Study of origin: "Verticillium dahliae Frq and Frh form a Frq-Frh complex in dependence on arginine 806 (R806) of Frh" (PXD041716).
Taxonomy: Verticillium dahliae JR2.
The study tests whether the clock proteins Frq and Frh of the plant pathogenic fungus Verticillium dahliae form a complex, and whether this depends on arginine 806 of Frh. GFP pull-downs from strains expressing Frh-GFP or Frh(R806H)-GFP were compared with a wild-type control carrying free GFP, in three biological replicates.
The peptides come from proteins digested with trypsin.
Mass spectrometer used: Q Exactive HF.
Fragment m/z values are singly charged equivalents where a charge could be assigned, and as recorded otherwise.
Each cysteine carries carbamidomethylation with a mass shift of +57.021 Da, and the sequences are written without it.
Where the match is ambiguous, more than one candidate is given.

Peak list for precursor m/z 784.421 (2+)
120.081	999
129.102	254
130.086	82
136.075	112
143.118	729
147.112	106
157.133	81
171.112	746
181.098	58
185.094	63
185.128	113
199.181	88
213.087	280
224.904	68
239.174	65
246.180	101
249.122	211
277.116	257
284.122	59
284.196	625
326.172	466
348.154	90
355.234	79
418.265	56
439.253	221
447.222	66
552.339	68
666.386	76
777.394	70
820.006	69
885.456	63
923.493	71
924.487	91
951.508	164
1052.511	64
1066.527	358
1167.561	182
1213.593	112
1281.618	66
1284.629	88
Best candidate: AVLAFDGLDTFATVK
Probability: 0.99
Modifications: none
Chemical formula: C73H114N16O22
Theoretical neutral mass: 1566.8294 Da
Bonds covered: 9 of 14
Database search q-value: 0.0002
Neutral mass: 1566.827 Da
Stretches of unproven order: A1-V2, G7-D9, T10-F11, A12-T13
Peak assignments: immonium F at 120.08, b2 at 171.11, a2 at 143.12, b3 at 284.20, y10 at 1066.53, y1-H2O at 129.10, TF internal at 249.12, y9 at 951.51, LA internal at 185.13, y11 at 1213.59, y1 at 147.11, y2 at 246.18, y12 at 1284.63, y1-NH3 at 130.09, LA-CO internal at 157.13, b4 at 355.23, y6 at 666.39, LAFD internal at 447.22, y4 at 418.27